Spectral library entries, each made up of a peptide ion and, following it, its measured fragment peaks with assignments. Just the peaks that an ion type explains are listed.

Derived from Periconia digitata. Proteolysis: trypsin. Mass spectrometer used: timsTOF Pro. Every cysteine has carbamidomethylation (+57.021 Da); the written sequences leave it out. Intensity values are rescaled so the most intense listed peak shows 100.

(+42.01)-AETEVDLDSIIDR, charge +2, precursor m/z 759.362
243.097	5	b2
326.132	10	b3-H2O
445.187	4	a4
455.173	30	b4-H2O
459.203	9	int ETEV
473.183	12	b4
572.252	4	b5
603.341	9	y5
638.317	17	y11++
687.276	14	b6
693.851	1	y12-H2O++
694.333	10	y12-NH3++
718.363	64	y6
782.342	5	b7-H2O
813.442	4	y7-H2O
831.454	43	y7
946.478	100	y8
984.414	7	b9-H2O
1002.428	2	b9
1045.547	74	y9
1275.629	3	y11
Confidence in the match: 99%

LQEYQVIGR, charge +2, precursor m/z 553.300
232.136	1	y2
242.143	2	b2
345.218	6	y3
371.188	5	b3
403.158	1	int QEY-H2O
421.167	3	int QEY
444.289	11	y4
544.292	2	precursor-H2O++
555.315	3	y5-NH3
572.344	18	y5
662.309	3	b5
735.408	42	y6
761.374	1	b6
846.436	6	y7-H2O
864.449	100	y7
974.492	16	y8-H2O
975.482	17	y8-NH3
992.511	16	y8
Confidence in the match: 99%